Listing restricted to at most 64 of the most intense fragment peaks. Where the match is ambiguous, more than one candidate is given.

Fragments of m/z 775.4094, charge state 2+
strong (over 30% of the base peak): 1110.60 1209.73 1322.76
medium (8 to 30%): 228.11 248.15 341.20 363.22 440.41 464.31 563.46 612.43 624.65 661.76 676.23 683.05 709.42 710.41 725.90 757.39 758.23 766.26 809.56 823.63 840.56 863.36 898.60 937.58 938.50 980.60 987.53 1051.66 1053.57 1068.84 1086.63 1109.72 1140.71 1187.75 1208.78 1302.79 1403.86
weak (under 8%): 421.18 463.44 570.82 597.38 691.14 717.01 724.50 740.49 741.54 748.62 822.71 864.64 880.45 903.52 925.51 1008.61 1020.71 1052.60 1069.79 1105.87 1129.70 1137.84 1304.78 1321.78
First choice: AVLEEAGASFETVVK, 85% / GGIVINAEIYVNC[Carbamidomethyl]K, 10%
The evidence is split between these peptides.
PTMs: none
Calculated mass: 1548.8035 Da
Error: +0.5 ppm
Intensity explained: 16%
Order not fixed by the main ion series: A1-E5, S9-V13
Labelled peaks, taking the likeliest candidate: y2-18 (228.11); b8 (741.54); p-18^2 (766.26); y7 (809.56); y8-17 (863.36); y8 (880.45); y9 (937.58); y10 (1008.61); b11-18 (1086.63); b13 (1304.78); b14 (1403.86)

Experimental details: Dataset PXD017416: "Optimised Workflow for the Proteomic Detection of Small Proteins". Taxon: Bacillus subtilis subsp. subtilis str. 168. Sample conditions: strain: 168 trp+; material: cells; extract: trypsin digest; method: LTQ Orbitrap Elite, CID. The digestion used trypsin. Precursor fragmentation: CID. Low-resolution MS/MS; allow 0.5 m/z on fragment masses.